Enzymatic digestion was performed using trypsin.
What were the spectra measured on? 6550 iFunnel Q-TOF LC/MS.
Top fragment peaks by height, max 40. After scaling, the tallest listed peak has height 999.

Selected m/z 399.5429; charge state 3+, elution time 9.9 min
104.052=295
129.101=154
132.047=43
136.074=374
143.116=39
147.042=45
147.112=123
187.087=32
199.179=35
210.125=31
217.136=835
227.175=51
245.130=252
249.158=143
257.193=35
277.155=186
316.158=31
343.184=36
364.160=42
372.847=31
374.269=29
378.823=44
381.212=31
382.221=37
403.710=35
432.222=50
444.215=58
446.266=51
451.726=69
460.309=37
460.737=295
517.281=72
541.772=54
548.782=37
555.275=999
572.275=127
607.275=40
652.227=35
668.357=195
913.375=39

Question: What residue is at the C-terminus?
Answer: The residue is lysine (K).

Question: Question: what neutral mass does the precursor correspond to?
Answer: It is 1195.607 Da, since (m/z − 1.00728) × 3 gives that value.

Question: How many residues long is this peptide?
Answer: 11 residues in total.

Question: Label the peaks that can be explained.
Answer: 147.112 y_1 +K, 374.269 y_3 +VK, 403.710 y_7^2, 432.222 y_8^2 +G, 460.737 y_9^2 +G, 517.281 y_10^2 +L, 277.155 b_2 +YL, 607.275 b_6, 129.101 y_1-H2O, 451.726 y_9-H2O^2, 249.158 a_2, 136.074 immonium Y

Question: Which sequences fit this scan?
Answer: YLGGTDDTVKK
ID confidence: firm, 99%

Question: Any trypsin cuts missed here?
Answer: missed=1; after K10.

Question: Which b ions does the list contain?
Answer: b2 and b6.